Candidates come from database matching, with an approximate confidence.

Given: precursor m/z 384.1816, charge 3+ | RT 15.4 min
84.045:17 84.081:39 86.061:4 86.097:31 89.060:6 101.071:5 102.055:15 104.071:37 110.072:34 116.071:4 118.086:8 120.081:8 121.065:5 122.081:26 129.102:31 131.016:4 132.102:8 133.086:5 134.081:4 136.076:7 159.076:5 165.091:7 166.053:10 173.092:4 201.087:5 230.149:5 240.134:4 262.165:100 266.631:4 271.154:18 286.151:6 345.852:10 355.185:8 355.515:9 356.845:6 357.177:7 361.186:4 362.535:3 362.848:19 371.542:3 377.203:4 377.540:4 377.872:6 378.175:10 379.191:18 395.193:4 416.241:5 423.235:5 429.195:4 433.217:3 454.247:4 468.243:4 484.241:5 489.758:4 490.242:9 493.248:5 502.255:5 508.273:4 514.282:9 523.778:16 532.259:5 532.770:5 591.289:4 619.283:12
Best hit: REFGEHTKM[+15.9949]
Confidence: secure, 99%
Other candidates: none
Elemental formula: C48H75N15O16S; Theoretical neutral mass: 1149.5237 Da; Matched intensity: 32%; Neutral mass: 1149.523 Da
Fragment annotation:
84.045 17 Imm-E-H2O
84.081 39 Imm-K-NH3
86.061 4 n/a
86.097 31 n/a
89.060 6 n/a
101.071 5 n/a
102.055 15 Imm-E
104.071 37 n/a
110.072 34 Imm-H
116.071 4 n/a
118.086 8 n/a
120.081 8 Imm-F
121.065 5 n/a
122.081 26 n/a
129.102 31 n/a
131.016 4 n/a
132.102 8 n/a
133.086 5 n/a
134.081 4 n/a
136.076 7 n/a
159.076 5 n/a
165.091 7 n/a
166.053 10 y1
173.092 4 n/a
201.087 5 n/a
230.149 5 y2-CH4SO
240.134 4 n/a
262.165 100 n/a
266.631 4 y4++
271.154 18 n/a
286.151 6 b2
345.852 10 n/a
355.185 8 n/a
355.515 9 n/a
356.845 6 n/a
357.177 7 n/a
361.186 4 n/a
362.535 3 n/a
362.848 19 p-CH4SO+++
371.542 3 n/a
377.203 4 n/a
377.540 4 n/a
377.872 6 n/a
378.175 10 p-H2O+++
379.191 18 n/a
395.193 4 y3
416.241 5 n/a
423.235 5 n/a
429.195 4 b7++
433.217 3 b3
454.247 4 n/a
468.243 4 n/a
484.241 5 b8-H2O++
489.758 4 n/a
490.242 9 b4
493.248 5 b8++
502.255 5 n/a
508.273 4 n/a
514.282 9 n/a
523.778 16 n/a
532.259 5 y4
532.770 5 n/a
591.289 4 a5
619.283 12 b5

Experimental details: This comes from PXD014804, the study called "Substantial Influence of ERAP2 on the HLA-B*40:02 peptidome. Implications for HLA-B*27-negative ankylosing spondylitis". This sample is of Homo sapiens origin. Experimental condition: strain: HMy2.C1R transfected with HLA-B*40:02; material: B lymphoblastoid cells; extract: HLA class I-bound peptides (W6/32 immunoaffinity, acid elution). No protease was used to prepare these peptides. Spectra from Q Exactive, fragmentation method HCD.